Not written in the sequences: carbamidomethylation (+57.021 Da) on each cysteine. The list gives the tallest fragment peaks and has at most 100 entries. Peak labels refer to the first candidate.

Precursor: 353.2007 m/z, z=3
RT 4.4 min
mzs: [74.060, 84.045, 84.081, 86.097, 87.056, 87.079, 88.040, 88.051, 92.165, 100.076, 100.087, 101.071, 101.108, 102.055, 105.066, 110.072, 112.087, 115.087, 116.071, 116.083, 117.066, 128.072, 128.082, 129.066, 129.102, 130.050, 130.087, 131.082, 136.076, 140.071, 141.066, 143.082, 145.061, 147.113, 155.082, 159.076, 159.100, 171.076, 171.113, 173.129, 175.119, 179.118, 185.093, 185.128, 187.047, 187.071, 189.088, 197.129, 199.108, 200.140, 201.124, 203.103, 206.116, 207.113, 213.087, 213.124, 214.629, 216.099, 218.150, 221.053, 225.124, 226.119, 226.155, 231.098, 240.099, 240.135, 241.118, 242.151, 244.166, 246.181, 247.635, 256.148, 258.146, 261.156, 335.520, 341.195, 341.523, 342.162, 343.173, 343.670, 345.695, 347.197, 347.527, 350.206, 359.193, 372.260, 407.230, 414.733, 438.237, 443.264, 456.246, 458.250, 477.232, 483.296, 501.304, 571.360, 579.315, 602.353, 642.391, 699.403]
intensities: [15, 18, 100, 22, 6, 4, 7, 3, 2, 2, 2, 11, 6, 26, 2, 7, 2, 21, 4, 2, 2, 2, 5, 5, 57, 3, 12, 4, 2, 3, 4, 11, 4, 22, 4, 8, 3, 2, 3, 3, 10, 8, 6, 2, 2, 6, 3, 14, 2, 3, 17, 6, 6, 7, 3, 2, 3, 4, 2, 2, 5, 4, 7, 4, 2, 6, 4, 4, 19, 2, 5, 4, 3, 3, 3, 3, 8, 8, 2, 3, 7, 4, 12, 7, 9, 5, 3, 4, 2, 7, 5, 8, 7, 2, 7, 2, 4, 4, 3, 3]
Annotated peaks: y1++ at 74.060 | imm E-H2O at 84.045 | imm K-NH3 at 84.081 | a1 at 101.108 | imm E at 102.055 | y1-H2O at 129.102 | y1-NH3 at 130.087 | y1 at 147.113 | y2-H2O at 226.155 | b2-H2O at 240.135 | b2-NH3 at 241.118 | y4-H2O++ at 242.151 | y2 at 244.166 | b2 at 258.146 | b6++ at 343.670 | precursor-H2O+++ at 347.197 | precursor-NH3+++ at 347.527 | y6++ at 350.206 | b3 at 359.193 | y3 at 372.260 | b4-H2O at 438.237 | b4 at 456.246 | y4-H2O at 483.296 | y4 at 501.304 | y5 at 602.353 | y6 at 699.403
Candidate peptides:
- KETPTEKPK (almost certain)
Modifications: none
Calculated monoisotopic mass: 1056.5815 Da
Share of listed intensity explained: 49%
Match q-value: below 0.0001
From protein: Neurofilament heavy polypeptide (Nefh, P19246)
Protein's organism: Mus musculus
Observed mass: 1056.580 Da
Order not fixed by the main ion series: K1-E2

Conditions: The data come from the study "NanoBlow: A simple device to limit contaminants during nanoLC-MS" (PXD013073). This one is from Mus musculus. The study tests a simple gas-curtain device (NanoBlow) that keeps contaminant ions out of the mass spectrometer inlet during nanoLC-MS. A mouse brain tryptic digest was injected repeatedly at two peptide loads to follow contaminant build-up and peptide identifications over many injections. Experimental condition: material: brain tryptic digest; dose: 100 ng peptide injected. Proteolysis: trypsin. Data were collected with HCD fragmentation on Q Exactive.